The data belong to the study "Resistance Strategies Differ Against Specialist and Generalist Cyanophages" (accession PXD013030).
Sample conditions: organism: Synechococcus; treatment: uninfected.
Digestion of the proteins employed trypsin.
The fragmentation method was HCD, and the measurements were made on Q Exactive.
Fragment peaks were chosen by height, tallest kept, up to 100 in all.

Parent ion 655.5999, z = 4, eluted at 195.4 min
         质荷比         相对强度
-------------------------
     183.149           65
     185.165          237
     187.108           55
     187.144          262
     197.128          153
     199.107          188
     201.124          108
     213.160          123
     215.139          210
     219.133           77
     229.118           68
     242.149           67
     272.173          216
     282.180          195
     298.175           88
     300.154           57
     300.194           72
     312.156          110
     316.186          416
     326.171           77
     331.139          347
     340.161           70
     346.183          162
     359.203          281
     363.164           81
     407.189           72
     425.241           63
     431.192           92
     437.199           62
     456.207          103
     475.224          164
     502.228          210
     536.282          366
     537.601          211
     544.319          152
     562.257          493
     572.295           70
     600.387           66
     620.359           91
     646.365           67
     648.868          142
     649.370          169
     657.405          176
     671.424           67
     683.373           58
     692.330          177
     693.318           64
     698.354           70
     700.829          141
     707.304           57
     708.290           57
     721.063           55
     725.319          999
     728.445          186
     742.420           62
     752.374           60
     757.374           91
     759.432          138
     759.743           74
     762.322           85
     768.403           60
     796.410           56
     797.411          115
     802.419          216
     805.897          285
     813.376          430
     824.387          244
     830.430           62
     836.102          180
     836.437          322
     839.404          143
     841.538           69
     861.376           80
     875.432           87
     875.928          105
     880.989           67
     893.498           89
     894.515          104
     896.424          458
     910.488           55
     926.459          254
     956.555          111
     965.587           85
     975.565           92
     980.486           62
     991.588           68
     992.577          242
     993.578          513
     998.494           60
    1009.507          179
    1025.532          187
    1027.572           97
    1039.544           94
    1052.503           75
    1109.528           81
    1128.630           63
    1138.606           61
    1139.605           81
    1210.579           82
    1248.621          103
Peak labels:
| m/z | ion |
|---|---|
| 359.203 | y3 +PSR |
| 544.319 | y4 +K[Carbamidomethyl] |
| 657.405 | y5 +L |
| 728.445 | y6 +A |
| 841.538 | y7 +L |
| 956.555 | y8 +D |
| 1128.630 | y10 +TA |
| 648.868 | y12²⁺ +PA |
| 880.989 | y16²⁺ |
| 683.373 | y18³⁺ +WT |
| 721.063 | y19³⁺ +L |
| 1138.606 | y20²⁺ +D |
| 802.419 | y21³⁺ +E |
| 836.102 | y22³⁺ +T |
| 215.139 | b2 +IT |
| 572.295 | b5 +EDL |
| 197.128 | b2-H2O |
| 326.171 | b3-H2O |
| 187.144 | a2 |
| 316.186 | a3 |
| 300.154 | ADL internal |
| 425.241 | VVEP internal |
| 456.207 | PATAD internal |
| 649.370 | y12²⁺+i |
| 836.437 | y22³⁺+i |
Match: ITEDLWTHVVEPATADLALK[Carbamidomethyl]PSR, probability 0.90
Modified residues: carbamidomethylation on K20; Mass error: +0.0 ppm; Intensity explained: 25%; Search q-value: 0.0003; Observed mass: 2618.370 Da